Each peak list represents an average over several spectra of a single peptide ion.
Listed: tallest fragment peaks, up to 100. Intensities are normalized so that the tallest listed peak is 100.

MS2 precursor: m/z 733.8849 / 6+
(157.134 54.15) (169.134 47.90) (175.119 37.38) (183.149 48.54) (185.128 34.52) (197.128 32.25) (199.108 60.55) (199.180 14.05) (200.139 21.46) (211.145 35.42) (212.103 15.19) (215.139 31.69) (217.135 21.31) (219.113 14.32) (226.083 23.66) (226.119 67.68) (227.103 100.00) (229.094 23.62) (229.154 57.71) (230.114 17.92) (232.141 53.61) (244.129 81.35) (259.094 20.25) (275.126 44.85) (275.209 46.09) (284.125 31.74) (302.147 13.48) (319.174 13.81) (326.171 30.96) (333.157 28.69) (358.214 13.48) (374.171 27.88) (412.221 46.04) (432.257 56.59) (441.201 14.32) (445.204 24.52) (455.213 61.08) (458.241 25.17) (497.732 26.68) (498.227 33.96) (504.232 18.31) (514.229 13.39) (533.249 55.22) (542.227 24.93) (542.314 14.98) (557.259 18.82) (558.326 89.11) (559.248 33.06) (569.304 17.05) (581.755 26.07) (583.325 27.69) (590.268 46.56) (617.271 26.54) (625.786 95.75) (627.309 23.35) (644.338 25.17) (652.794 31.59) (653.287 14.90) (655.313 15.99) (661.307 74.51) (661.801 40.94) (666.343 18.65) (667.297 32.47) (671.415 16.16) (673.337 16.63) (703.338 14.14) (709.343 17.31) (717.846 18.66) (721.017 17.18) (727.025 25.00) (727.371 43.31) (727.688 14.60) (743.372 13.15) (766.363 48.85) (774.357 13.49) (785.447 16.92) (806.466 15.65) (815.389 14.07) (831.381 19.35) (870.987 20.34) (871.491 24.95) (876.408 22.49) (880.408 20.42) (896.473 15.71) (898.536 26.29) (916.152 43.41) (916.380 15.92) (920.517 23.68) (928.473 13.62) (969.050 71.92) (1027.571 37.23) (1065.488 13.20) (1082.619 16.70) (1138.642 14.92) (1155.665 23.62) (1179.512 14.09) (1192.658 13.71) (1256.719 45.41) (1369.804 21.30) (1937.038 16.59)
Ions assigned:
625.786,b11²⁺
558.326,y5
661.307,b12²⁺
969.050,y17²⁺
455.213,internal PVEE
533.249,b9²⁺
766.363,b6
590.268,b10²⁺
275.209,y2
412.221,internal PADK
1256.719,y11
275.126,b2
661.801,b12²⁺ iso1
1027.571,y9
559.248,internal PEFAN
667.297,b5
284.125,internal PAD
652.794,b12-NH3²⁺
326.171,internal PVE
333.157,internal FAN
374.171,internal PEF
497.732,b8²⁺
617.271,b11-NH3²⁺
581.755,b10-NH3²⁺
871.491,y15²⁺ iso1
445.204,internal PEFA
920.517,y16²⁺
1155.665,y10
1369.804,y12
880.408,b7
870.987,y15²⁺
717.846,b13²⁺
504.232,b4
709.343,b13-NH3²⁺
1082.619,y19²⁺
671.415,y6
896.473,y8-H2O
806.466,y14²⁺
1138.642,y10-NH3
653.287,b12-NH3²⁺ iso1
441.201,b12³⁺
1179.512,b10
1065.488,b9
Proposed sequence: HHQTYVNNANAALENLPEFANLPVEELITKLDQLPADKK
Probability correct: 0.99
Next best: none
PTMs: none
Chemical formula: C196H309N53O62
Cleavages seen: 23 of 38
Residues whose order the peaks leave open: Q3-T4, E14-A20, N21-L22, E26-L27, L31-Q33, P35-D37

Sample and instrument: The material is from Escherichia coli. These are HCD spectra.